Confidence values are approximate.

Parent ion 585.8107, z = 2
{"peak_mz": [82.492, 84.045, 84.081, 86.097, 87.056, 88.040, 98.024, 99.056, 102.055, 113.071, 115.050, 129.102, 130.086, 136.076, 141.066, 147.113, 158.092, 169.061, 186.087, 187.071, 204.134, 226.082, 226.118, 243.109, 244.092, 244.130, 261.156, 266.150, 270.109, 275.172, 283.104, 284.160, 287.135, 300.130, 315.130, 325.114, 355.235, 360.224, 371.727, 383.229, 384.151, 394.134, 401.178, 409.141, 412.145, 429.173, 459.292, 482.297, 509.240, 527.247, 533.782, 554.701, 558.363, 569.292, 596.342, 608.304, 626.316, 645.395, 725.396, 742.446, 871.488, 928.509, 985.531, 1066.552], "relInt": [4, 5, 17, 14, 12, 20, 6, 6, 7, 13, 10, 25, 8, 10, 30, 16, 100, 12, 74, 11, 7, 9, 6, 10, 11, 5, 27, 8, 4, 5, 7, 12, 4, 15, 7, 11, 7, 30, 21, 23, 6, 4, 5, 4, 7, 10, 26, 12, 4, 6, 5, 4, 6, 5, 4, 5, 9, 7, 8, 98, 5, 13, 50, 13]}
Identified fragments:
147.113 y1 +K
261.156 y2 +N
360.224 y3 +V
459.292 y4 +V
558.363 y5 +V
645.395 y6 +S
742.446 y7 +P
371.727 y7^2+
871.488 y8 +E
928.509 y9 +G
985.531 y10 +G
186.087 b2 +NA
243.109 b3 +G
300.130 b4 +G
429.173 b5 +E
129.102 y1-H2O
130.086 y1-NH3
244.130 y2-NH3
169.061 b2-NH3
226.082 b3-NH3
283.104 b4-NH3
412.145 b5-NH3
87.056 a1
158.092 a2
401.178 a5
115.050 int(GG)
187.071 int(GE)
244.092 int(GGE)
266.150 int(PSV-H2O)
284.160 int(PSV)
315.130 int(AGGE)
383.229 int(PSVV)
482.297 int(PSVVV)
596.342 int(PSVVVN)
84.045 imm E-H2O
84.081 imm K-NH3
102.055 imm E
Top hit: NAGGEPSVVVNK, secure, 99%
Mods: none | Monoisotopic mass: 1169.6041 Da | Error: +2.4 ppm | Intensity explained: 77% | Taxon: Segatella baroniae | Measured neutral mass: 1169.607 Da | Residues whose order the peaks leave open: N1-A2

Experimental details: The sample was obtained from Segatella baroniae B14. Proteolysis was carried out with trypsin. Mass spectrometer Q Exactive HF, fragmentation HCD.